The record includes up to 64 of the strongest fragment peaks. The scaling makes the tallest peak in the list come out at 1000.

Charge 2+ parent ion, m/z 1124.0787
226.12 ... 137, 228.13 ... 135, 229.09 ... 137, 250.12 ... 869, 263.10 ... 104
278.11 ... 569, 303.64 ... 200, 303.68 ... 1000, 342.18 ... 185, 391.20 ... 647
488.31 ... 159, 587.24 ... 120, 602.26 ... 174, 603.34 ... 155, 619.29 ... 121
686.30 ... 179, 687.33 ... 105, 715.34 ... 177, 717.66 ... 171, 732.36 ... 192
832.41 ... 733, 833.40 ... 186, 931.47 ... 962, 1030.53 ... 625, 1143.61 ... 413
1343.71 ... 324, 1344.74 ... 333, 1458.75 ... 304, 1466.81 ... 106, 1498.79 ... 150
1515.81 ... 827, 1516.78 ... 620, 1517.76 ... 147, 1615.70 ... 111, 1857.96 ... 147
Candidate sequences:
  NYLNNLGDSLLVVNDDEIVK (prob. 99%)
Modifications: none
Precursor mass error: -0.1 ppm
Matched intensity: 65%
Cleavages seen: 11 of 19
Source protein: DAK2 domain-containing protein (IGS65_006665, A0AAX1K0X4)
Species: Streptococcus mutans
Order not fixed by the main ion series: N1-Y2, D8-L10, N14-D15, E17-K20
Peak annotations:
226.12 ... 137 [unassigned], 228.13 ... 135 [internal LN], 229.09 ... 137 [internal NN], 250.12 ... 869 [a2], 263.10 ... 104 [unassigned]
278.11 ... 569 [b2], 303.64 ... 200 [unassigned], 303.68 ... 1000 [unassigned], 342.18 ... 185 [internal LNN], 391.20 ... 647 [b3]
488.31 ... 159 [y4], 587.24 ... 120 [unassigned], 602.26 ... 174 [b5-NH3], 603.34 ... 155 [y5], 619.29 ... 121 [b5]
686.30 ... 179 [unassigned], 687.33 ... 105 [unassigned], 715.34 ... 177 [b6-NH3], 717.66 ... 171 [unassigned], 732.36 ... 192 [b6]
832.41 ... 733 [y7], 833.40 ... 186 [unassigned], 931.47 ... 962 [y8], 1030.53 ... 625 [y9], 1143.61 ... 413 [y10]
1343.71 ... 324 [unassigned], 1344.74 ... 333 [unassigned], 1458.75 ... 304 [y13], 1466.81 ... 106 [unassigned], 1498.79 ... 150 [y14-NH3]
1515.81 ... 827 [y14], 1516.78 ... 620 [unassigned], 1517.76 ... 147 [unassigned], 1615.70 ... 111 [unassigned], 1857.96 ... 147 [unassigned]

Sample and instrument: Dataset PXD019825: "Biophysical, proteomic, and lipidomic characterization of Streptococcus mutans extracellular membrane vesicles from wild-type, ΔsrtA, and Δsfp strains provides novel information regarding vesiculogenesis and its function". The biological material was derived from Streptococcus mutans serotype C. Experimental condition: material: cytoplasmic membrane; medium: Terleckyj defined medium; genotype: wild type. Peptides were produced with trypsin as the protease. Acquisition instrument: Q Exactive HF.